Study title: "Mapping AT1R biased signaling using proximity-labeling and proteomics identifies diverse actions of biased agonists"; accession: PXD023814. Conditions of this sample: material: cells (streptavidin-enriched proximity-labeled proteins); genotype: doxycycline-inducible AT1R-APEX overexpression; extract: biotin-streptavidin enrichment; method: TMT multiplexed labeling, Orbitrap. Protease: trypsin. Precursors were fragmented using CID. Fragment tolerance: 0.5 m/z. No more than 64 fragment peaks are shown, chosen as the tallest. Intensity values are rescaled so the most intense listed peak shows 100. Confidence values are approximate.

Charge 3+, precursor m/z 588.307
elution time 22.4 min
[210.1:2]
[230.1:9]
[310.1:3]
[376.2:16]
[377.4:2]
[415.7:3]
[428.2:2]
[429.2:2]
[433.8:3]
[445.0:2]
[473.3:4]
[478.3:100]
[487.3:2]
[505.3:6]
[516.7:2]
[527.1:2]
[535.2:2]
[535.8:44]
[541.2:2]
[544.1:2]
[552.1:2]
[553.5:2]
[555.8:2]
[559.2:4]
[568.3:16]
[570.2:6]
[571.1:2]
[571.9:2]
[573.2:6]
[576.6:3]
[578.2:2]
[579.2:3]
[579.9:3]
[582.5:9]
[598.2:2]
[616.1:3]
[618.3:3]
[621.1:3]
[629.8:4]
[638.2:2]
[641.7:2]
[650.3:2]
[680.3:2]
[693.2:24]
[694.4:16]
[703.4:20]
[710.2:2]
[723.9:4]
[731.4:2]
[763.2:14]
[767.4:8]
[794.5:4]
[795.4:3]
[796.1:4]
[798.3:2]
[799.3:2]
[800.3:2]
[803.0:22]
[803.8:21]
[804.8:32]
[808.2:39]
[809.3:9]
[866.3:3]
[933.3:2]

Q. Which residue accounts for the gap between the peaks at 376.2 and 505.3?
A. Here the gap is 129.1, a match for glutamate (E) with its residue mass of 129.0.

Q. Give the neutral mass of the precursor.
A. Neutral mass: 1761.899 Da; formula: (m/z − 1.00728) × 3.

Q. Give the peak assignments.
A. y1 +K(+229.16) at 376.2, y2 +E at 505.3, y5 +LM(+15.99)T at 866.3, y5²⁺ at 433.8, y7²⁺ +GF at 535.8, b4 at 693.2, b9²⁺ at 629.8, p-H2O³⁺ at 582.5

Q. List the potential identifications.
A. (+229.16)-FSDNGFLM(+15.99)TEK(+229.16)
Assignment confidence: very likely, 95%

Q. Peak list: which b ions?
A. b4 and b9.

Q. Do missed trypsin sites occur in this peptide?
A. Missed cleavages: none.

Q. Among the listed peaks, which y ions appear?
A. y1, y2, y5 and y7.

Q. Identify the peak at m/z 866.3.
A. Ion: y5. m/z: 866.3. Corresponds to the last 5 residues (LMTEK), charge 1+.